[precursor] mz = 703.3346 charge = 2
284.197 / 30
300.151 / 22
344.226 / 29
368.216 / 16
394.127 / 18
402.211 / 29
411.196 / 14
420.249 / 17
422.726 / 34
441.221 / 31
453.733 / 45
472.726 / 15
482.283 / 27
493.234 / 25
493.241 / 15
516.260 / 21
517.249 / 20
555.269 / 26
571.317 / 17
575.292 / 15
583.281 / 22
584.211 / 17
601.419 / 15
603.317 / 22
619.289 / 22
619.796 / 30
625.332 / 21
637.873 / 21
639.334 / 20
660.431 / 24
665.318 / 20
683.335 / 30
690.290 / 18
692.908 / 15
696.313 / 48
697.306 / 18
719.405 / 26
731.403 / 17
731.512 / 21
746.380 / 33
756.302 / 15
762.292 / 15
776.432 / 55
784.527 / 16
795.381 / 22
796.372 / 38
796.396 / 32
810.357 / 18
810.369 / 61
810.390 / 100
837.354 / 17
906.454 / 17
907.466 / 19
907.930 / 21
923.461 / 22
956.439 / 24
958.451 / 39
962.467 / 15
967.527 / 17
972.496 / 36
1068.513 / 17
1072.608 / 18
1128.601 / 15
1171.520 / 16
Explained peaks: 696.313 -> y6, 795.381 -> y7, 958.451 -> y8, 402.211 -> y3-NH3
Putative peptide: YGLNYVSCSPFR
Confidence: 75%
Competing matches: none close
Neutral mass: 1404.655 Da

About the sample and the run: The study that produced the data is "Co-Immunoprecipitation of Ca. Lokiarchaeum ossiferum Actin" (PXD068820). The specimen is from Candidatus Lokiarchaeum ossiferum. Proteins were cut into peptides with trypsin. MS/MS acquired on timsTOF HT.